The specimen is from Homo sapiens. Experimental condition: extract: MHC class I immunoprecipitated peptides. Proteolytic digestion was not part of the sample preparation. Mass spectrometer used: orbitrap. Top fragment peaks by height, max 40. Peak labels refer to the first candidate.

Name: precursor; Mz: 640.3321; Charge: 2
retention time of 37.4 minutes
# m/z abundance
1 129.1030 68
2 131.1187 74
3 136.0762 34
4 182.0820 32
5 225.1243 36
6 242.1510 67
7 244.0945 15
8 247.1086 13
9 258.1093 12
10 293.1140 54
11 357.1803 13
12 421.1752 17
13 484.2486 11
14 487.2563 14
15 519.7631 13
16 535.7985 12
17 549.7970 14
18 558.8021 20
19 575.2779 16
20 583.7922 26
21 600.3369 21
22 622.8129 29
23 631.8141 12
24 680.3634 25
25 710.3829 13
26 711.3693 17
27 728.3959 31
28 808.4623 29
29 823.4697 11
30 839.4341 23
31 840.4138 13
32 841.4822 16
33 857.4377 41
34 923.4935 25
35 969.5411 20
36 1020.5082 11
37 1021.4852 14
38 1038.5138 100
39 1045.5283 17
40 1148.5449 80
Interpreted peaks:
182.0820  y1 +Y
680.3634  y5
808.4623  y6 +K
923.4935  y7 +D
1038.5138  y8 +D
519.7631  y8^2
583.7922  y9^2 +Q
242.1510  b2 +LQ
357.1803  b3 +D
728.3959  b6 +DKK
841.4822  b7 +L
969.5411  b8 +Q
549.7970  b9^2 +E
293.1140  y2-H2O
421.1752  y3-H2O
1020.5082  y8-H2O
1021.4852  y8-NH3
575.2779  y9-NH3^2
225.1243  b2-NH3
710.3829  b6-H2O
711.3693  b6-NH3
823.4697  b7-H2O
631.8141  parent-NH3^2
244.0945  internal QD
258.1093  internal QE
487.2563  internal DDKK
136.0762  Imm-Y
Matches:
#1 LQDDKKLQEY [0.99]
PTMs: none
Elemental formula: C56H90N14O20
Explained intensity: 62%
Bonds covered: 9 of 9
Protein: Large proline-rich protein BAG6 (BAG6, P46379)
Position in protein: 66-75
Observed mass: 1278.650 Da
Residues whose order the peaks leave open: none